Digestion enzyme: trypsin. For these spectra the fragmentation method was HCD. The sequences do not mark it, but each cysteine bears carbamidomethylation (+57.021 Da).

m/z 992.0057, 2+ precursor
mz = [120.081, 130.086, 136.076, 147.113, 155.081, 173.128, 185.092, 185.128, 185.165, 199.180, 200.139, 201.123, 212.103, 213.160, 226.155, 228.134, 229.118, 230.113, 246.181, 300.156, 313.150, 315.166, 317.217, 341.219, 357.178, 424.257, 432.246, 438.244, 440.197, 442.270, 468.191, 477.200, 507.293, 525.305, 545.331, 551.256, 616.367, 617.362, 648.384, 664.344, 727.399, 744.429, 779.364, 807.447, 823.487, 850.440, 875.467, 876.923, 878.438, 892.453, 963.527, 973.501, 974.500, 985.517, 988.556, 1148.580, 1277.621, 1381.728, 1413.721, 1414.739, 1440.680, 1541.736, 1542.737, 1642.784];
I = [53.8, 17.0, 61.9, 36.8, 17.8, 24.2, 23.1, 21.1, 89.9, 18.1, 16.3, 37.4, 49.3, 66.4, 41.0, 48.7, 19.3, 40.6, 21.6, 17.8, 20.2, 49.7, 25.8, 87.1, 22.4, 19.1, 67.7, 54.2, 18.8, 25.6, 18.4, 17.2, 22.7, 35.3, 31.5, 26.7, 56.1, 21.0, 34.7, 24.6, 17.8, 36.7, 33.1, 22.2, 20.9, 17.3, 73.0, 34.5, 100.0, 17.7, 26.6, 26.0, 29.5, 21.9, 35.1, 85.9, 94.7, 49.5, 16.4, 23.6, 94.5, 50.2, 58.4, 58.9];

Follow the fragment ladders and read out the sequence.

In neutral form, the 2+ precursor at m/z 992.0057 has a mass of 1981.997 Da.

y ions in order from the C-terminus, measured from water plus a proton (19.018):
y1 147.113: +128.095 = K
y2 246.181: +99.068 = V
y3 317.217: +71.036 = A
y4 432.246: +115.029 = D
y5 545.331: +113.085 = L/I
y6 616.367: +71.036 = A
y7 744.429: +128.062 = Q
y8 875.467: +131.038 = M
y9 988.556: +113.089 = L/I
y10 1148.580: +160.024 = C(+57.02)
y11 1277.621: +129.041 = E
y12 1440.680: +163.059 = Y
y13 1541.736: +101.056 = T
y14 1642.784: +101.048 = T
Remaining mass between the last y ion and MH+: 340.22 = unidentified residues

b series, read from the N-terminus, beginning at a proton (1.007):
b2 213.160: +212.153 = a mass that would fit L/I + V
b3 341.219: +128.059 = Q
b4 442.270: +101.051 = T

The steps fix <212.153>QTTYECLMQALDAVK, where a mass stands for residues that they leave open. Read L as L or I.

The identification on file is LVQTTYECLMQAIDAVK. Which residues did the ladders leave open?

Gap 212.153 -> LV (212.152)
Whole peptide: calculated 1981.985 Da, measured 1981.997.

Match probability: 0.99
Fragment ions: 147.113 y_1 +K | 246.181 y_2 +V | 317.217 y_3 +A | 432.246 y_4 +D | 545.331 y_5 +I | 616.367 y_6 +A | 744.429 y_7 +Q | 875.467 y_8 +M | 988.556 y_9 +L | 1148.580 y_10 +C | 1277.621 y_11 +E | 1440.680 y_12 +Y | 1541.736 y_13 +T | 1642.784 y_14 +T | 213.160 b_2 +LV | 341.219 b_3 +Q | 442.270 b_4 +T | 130.086 y_1-17 | 727.399 y_7-17 | 876.923 y_15-18^2 | 424.257 b_4-18 | 525.305 b_5-18 | 185.165 a_2 | 185.128 int AI | 200.139 int VQ-28 | 201.123 int ID-28 | 212.103 int QT-18 | 228.134 int VQ | 229.118 int ID | 230.113 int QT | 300.156 int AID | 136.076 Imm-Y | 1542.737 y_13 iso1